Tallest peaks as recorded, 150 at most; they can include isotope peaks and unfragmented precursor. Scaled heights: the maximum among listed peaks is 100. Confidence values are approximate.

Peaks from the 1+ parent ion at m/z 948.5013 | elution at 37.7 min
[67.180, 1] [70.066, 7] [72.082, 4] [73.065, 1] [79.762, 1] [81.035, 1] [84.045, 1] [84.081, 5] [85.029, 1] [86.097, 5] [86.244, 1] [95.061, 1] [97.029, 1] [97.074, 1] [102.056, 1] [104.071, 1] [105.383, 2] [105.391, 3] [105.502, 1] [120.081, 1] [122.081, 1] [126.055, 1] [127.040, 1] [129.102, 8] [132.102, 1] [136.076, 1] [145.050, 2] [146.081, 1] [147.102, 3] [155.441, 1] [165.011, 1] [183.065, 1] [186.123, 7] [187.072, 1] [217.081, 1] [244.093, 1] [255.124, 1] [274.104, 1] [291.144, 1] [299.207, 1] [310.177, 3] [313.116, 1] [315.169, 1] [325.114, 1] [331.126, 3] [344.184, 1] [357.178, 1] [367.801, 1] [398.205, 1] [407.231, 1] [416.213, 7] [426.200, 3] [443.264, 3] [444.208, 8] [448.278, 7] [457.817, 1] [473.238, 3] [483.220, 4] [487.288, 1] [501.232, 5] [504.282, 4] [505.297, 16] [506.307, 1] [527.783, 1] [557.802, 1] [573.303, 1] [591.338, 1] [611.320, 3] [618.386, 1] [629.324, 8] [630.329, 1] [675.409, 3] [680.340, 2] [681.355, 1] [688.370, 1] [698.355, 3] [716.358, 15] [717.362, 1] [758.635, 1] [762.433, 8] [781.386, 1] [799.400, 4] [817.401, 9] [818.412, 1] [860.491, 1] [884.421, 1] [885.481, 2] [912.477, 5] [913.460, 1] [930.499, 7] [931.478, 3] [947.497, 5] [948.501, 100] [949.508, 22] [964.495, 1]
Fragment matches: 84.045: imm(E-H2O), 84.081: imm(K-NH3), 86.097: imm(L/I), 102.056: imm(E), 132.102: y1, 186.123: int GK, 187.072: b2, 217.081: int ES, 274.104: b3, 299.207: int LGK, 315.169: int SGLG, 331.126: b4, 416.213: a5, 426.200: b5-H2O, 444.208: b5, 448.278: y4, 473.238: a6, 483.220: b6-H2O, 487.288: y5-H2O, 501.232: b6, 505.297: y5, 611.320: b7-H2O, 618.386: y6, 629.324: b7, 630.329: b7 M+1, 675.409: y7, 698.355: b8-H2O, 716.358: b8, 717.362: b8 M+1, 762.433: y8, 799.400: b9-H2O, 817.401: b9, 818.412: b9 M+1, 930.499: p-H2O, 931.478: p-NH3, 948.501: p, 949.508: p M+1
Rank 1: GESGLGKSTL
How sure: almost certain, 99%
Modifications: none
Calculated mass: 947.4924 Da
Bonds covered: 8 of 9

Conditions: Sample from Homo sapiens. Experimental condition: strain: HMy2.C1R transfected with HLA-B*40:02; material: B lymphoblastoid cells; extract: HLA class I-bound peptides (W6/32 immunoaffinity, acid elution). The peptides were not produced by a protease digestion step. Instrument used: Q Exactive. Fragmentation used: HCD.